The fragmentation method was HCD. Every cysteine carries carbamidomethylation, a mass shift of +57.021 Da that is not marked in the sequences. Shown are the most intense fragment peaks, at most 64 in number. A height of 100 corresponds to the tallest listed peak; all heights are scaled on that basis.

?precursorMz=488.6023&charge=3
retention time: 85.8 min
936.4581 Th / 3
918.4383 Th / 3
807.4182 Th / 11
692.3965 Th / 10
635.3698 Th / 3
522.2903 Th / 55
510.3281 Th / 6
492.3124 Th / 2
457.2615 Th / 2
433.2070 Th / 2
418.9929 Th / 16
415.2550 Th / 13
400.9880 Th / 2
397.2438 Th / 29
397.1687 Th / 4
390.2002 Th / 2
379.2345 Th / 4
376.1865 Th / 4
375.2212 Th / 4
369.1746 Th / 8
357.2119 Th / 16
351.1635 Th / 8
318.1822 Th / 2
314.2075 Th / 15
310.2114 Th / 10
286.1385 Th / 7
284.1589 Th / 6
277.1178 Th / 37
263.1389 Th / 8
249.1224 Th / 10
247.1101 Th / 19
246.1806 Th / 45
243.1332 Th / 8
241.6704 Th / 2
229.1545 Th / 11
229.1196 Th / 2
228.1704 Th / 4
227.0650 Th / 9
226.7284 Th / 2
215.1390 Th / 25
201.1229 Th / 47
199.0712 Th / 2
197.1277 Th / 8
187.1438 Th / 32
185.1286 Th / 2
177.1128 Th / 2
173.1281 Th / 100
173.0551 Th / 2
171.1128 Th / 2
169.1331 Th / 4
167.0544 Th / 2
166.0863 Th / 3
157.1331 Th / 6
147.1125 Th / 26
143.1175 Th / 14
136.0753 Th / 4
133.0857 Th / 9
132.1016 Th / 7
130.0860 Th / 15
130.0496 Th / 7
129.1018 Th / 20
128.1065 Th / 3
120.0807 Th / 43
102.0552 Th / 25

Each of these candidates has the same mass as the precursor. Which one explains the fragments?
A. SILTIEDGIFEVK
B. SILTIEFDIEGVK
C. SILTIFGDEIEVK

A. Matched ions (b and y): 11 for A, 7 for B and 7 for C.

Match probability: 99%
Identified fragments: 102.06 [imm. E]; 120.08 [imm. F]; 129.10 [y1-18]; 130.09 [y1-17]; 143.12 [GI-28 internal]; 147.11 [y1]; 171.11 [GI internal]; 173.06 [DG internal]; 173.13 [a2]; 187.14 [LT-28 internal]; 197.13 [LT-18 internal]; 201.12 [b2]; 215.14 [LT internal]; 228.17 [y2-18]; 229.12 [EV internal]; 229.15 [y2-17]; 243.13 [IE internal]; 246.18 [y2]; 249.12 [FE-28 internal]; 277.12 [FE internal]; 286.14 [DGI internal]; 314.21 [b3]; 318.18 [GIF internal]; 357.21 [y3-18]; 375.22 [y3]; 376.19 [FEV internal]; 390.20 [IFE internal]; 397.24 [b4-18]; 415.26 [b4]; 433.21 [DGIF internal]; 457.26 [LTIE internal]; 510.33 [b5-18]; 522.29 [y4]; 635.37 [y5]; 692.40 [y6]; 807.42 [y7]; 936.46 [y8]